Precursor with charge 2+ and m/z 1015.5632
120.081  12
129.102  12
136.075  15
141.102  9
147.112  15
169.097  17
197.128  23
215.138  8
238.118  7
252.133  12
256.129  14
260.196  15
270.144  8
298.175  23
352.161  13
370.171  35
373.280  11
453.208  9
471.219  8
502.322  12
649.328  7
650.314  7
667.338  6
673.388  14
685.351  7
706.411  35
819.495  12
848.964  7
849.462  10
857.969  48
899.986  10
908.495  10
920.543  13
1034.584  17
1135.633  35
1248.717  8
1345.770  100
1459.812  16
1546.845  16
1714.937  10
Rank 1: ITTPASNPITNTIGFEILK
Probability correct: 99%
Modified residues: none | Elemental formula: C92H152N22O29 | Share of listed intensity explained: 91% | Backbone bonds with an ion: 15 of 18
Peaks accounted for:
- y1+, 147.112
- y2+, 260.196
- y3+, 373.280
- y4+, 502.322
- y6+, 706.411
- y7+, 819.495
- y8+, 920.543
- y9+, 1034.584
- y10+, 1135.633
- y11+, 1248.717
- y12+, 1345.770
- y12++, 673.388
- y13+, 1459.812
- y14+, 1546.845
- y16+, 1714.937
- y16++, 857.969
- y17++, 908.495
- b2+, 215.138
- b7+, 685.351
- y1-H2O+, 129.102
- y16-H2O++, 848.964
- y16-NH3++, 849.462
- y17-NH3++, 899.986
- b2-H2O+, 197.128
- b3-H2O+, 298.175
- b7-H2O+, 667.338
- int. PA-CO, 141.102
- int. PA, 169.097
- int. PAS-H2O, 238.118
- int. TPA-H2O, 252.133
- int. PAS, 256.129
- int. TPA, 270.144
- int. PASN, 370.171
- imm F, 120.081

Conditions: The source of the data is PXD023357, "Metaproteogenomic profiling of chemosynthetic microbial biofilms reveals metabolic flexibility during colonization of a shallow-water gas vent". Protease used: trypsin.